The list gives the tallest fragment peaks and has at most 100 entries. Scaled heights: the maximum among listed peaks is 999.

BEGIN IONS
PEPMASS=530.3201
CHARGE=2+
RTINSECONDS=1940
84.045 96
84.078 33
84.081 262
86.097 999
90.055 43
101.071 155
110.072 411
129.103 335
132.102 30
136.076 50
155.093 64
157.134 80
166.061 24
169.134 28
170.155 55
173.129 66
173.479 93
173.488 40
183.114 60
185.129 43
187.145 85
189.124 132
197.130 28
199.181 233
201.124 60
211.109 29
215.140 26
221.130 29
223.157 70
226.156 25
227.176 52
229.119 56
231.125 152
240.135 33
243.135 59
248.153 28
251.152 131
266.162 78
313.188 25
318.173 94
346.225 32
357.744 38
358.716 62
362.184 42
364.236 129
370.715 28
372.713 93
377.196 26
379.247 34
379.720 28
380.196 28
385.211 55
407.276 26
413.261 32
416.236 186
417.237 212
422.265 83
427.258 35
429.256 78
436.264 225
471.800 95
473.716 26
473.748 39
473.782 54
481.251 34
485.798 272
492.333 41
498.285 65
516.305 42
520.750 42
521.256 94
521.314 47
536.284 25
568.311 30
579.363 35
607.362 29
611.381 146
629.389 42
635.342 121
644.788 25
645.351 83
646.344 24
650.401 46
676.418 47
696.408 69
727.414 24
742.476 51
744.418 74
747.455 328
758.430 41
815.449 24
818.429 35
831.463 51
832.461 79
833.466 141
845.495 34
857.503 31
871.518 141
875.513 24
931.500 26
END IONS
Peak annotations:
y1	90.055
y2	189.124
y5	568.311
y6	696.408
y7	833.466
y7^2+	417.237
y8^2+	473.782
b2	227.176
b3	364.236
b4	492.333
b5	629.389
b6	742.476
b7	871.518
b7^2+	436.264
b8^2+	485.798
y7-H2O	815.449
b3-H2O	346.225
b5-H2O	611.381
b7-H2O^2+	427.258
a2	199.181
prec-H2O^2+	521.314
internal-EV-CO	201.124
internal-EV-H2O	211.109
internal-IE-CO	215.140
internal-LH-CO	223.157
internal-EV	229.119
internal-IE	243.135
internal-LH	251.152
internal-HK	266.162
internal-HIE-H2O	362.184
internal-LHK	379.247
internal-HIE	380.196
internal-LHKH	516.305
imm. E-H2O	84.045
imm. K-NH3	84.081
imm. L/I	86.097
imm. H	110.072
Peptide: LLHKHIEVA
Estimated confidence: firm
Could also be: nothing close
Calculated monoisotopic mass: 1058.6237 Da
Matched intensity: 54%
Bonds covered: 8 of 8
Protein match: Actin-binding protein WASF1 (WASF1, Q92558)
Measured neutral mass: 1058.626 Da
Stretches of unproven order: none

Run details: The sample comes from Homo sapiens. Experimental condition: run type: fraction series; strain: SK-N-MC expressing HLA-A*02:01; material: cells; health: Ewing sarcoma; treatment: interferon gamma; dose: 100 IU/mL; time: 24 h; extract: HLA class I peptides (bb7.2 immunoprecipitation); fraction: 4. Was there a digestion step? No, the peptides were measured without protease treatment. The spectra come from Orbitrap Fusion, and fragmentation was by HCD.